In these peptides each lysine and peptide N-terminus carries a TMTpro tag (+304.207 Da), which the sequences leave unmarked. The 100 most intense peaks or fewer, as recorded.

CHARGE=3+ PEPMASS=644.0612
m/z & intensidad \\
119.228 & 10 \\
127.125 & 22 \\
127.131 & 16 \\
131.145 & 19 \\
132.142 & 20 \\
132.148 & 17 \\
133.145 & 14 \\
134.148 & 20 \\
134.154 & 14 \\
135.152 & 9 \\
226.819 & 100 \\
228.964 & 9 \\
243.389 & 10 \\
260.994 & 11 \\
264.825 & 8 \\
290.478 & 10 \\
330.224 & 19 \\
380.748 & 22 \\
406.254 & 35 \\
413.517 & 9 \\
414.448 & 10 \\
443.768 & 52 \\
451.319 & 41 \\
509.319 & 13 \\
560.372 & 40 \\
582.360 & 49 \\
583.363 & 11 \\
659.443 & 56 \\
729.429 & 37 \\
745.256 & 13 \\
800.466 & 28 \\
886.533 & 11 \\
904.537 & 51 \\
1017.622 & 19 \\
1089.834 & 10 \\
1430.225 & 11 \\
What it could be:
#1 AALVTSGLLAFMK | confident
Modifications: only the fixed ones; Precursor mass error: -0.0 ppm; Intensity explained: 58%; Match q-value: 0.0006; Protein: Acyl-coenzyme A dehydrogenase (Bd2174, Q6ML47); Location: 75-87; Neutral mass: 1929.162 Da
Fragment ions: 659.443: b4, 904.537: b7, 582.360: y2, 451.319: y1, 560.372: b3, 729.429: y3, 800.466: y4, 127.125: tag reporter, 134.148: tag reporter, 132.142: tag reporter, 131.145: tag reporter, 1017.622: b8, 132.148: tag reporter, 127.131: tag reporter, 133.145: tag reporter, 134.154: tag reporter, 583.363: y2 13C, 886.533: b7-18, 135.152: tag reporter

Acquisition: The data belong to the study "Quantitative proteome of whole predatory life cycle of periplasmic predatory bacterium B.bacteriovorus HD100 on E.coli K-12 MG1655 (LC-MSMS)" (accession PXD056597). The biological material was derived from Bdellovibrio bacteriovorus HD100. Sample details: strain: HD100 and K-12 MG1655; material: cell pellet; genotype: wild type; medium: Ca/HEPES buffer. The proteins were cleaved with trypsin. Acquired on Orbitrap Fusion Lumos.